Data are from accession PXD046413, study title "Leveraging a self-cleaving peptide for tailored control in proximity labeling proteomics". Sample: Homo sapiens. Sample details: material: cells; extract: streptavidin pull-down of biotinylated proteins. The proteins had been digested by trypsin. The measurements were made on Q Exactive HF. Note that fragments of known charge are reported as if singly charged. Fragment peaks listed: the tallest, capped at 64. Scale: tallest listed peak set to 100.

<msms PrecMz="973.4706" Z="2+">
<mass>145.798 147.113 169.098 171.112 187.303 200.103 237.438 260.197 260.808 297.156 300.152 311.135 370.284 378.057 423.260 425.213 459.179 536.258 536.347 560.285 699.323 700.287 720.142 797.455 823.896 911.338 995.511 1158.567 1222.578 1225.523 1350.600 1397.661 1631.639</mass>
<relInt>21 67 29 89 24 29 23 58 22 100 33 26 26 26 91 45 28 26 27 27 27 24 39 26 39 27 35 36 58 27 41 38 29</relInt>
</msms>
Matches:
#1 AVEPAQQYDM[+15.9949]FNIYIK (0.99)
Explained intensity: 50% | Bonds covered: 8 of 15 | Protein: Pre-mRNA-splicing factor SYF1 (XAB2, Q9HCS7) | Position in protein: 622-637 | Observed mass: 1944.927 Da | Order taken from the database: A1-V2, P4-Q7, Y8-M10, F11-N12
Marked peaks: 147.113 (y1); 260.197 (y2); 423.260 (y3); 536.347 (y4); 797.455 (y6); 1222.578 (y9); 823.896 (y13^2); 171.112 (b2); 300.152 (b3); 297.156 (int. PAQ); 425.213 (int. PAQQ)